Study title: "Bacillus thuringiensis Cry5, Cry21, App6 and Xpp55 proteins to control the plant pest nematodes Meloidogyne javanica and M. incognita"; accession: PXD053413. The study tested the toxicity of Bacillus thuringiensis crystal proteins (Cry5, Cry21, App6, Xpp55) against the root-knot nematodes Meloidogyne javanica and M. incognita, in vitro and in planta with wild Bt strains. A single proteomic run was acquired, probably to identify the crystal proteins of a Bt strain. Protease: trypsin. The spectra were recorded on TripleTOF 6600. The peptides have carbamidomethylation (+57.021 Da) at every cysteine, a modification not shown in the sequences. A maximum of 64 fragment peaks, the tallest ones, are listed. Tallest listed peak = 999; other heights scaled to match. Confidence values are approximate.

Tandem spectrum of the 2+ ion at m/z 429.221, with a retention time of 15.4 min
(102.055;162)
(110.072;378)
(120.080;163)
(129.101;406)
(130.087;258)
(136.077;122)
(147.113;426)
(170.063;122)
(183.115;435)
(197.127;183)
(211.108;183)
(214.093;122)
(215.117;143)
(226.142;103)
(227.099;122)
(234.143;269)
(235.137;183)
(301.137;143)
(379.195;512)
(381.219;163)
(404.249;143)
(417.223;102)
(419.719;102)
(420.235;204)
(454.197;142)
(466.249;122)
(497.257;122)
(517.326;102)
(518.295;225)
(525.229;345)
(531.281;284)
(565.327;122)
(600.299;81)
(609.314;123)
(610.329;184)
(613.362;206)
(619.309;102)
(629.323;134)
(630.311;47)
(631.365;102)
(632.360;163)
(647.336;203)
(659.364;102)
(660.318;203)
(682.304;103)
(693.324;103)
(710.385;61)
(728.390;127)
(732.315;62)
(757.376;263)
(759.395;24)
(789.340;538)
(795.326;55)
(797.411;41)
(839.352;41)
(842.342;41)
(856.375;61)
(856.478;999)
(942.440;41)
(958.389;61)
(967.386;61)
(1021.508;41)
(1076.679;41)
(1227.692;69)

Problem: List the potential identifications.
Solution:
1. [Gln->pyro-Glu]-QVENAVSK	0.99

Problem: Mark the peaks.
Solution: 147.113 [y1] | 234.143 [y2] | 404.249 [y4] | 518.295 [y5] | 647.336 [y6] | 211.108 [b2] | 454.197 [b4] | 525.229 [b5] | 129.101 [y1-H2O] | 130.087 [y1-NH3] | 629.323 [y6-H2O] | 630.311 [y6-NH3] | 728.390 [y7-H2O] | 693.324 [b7-H2O] | 183.115 [a2] | 102.055 [Imm-E]